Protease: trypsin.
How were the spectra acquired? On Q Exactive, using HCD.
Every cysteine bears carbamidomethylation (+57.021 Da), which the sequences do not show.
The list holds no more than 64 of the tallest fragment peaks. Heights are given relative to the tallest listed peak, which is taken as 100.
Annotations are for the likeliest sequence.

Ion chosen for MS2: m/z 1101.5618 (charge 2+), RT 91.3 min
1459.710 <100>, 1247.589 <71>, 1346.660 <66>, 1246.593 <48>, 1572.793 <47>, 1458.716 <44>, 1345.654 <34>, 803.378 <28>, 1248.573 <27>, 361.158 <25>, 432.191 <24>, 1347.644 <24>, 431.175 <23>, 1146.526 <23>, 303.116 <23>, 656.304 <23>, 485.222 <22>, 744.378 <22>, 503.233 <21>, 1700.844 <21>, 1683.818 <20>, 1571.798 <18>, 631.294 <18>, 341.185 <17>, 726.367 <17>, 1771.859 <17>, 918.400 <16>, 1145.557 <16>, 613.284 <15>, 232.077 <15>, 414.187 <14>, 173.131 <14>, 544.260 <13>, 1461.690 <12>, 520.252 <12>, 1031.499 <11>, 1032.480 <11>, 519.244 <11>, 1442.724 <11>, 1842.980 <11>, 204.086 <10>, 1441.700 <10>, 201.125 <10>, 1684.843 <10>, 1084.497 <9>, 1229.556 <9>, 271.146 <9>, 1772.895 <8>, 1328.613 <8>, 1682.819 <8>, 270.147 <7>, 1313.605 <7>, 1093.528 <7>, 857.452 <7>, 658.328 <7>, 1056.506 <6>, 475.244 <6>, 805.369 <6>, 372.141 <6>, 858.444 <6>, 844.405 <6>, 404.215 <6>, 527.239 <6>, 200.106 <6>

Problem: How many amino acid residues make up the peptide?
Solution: 19 residues in total.

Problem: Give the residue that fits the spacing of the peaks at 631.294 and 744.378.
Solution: Subtraction gives 113.084, which matches the residue mass of leucine or isoleucine (L/I) (113.084).

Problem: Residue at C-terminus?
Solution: K = lysine.

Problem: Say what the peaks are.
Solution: 404.22 = y3 +EQK, 519.24 = y4 +D, 656.30 = y5 +H, 803.38 = y6 +F, 918.40 = y7 +D, 1031.50 = y8 +L, 1246.59 = y10 +TN, 1345.65 = y11 +V, 1458.72 = y12 +L, 1571.80 = y13 +I, 201.13 = b2 +SI, 361.16 = b3 +C, 432.19 = b4 +A, 503.23 = b5 +A, 631.29 = b6 +Q, 744.38 = b7 +I, 857.45 = b8 +L, 1229.56 = y10-NH3, 1328.61 = y11-NH3, 1441.70 = y12-NH3, 1682.82 = y14-NH3, 414.19 = b4-H2O, 485.22 = b5-H2O, 613.28 = b6-H2O, 726.37 = b7-H2O, 173.13 = a2, 200.11 = AQ internal, 232.08 = CA internal, 303.12 = CAA internal, 431.18 = CAAQ internal, 1247.59 = y10 isotope

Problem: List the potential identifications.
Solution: SICAAQILVTNLDFHDEQK
Confidence in the match: high
Not ruled out: none close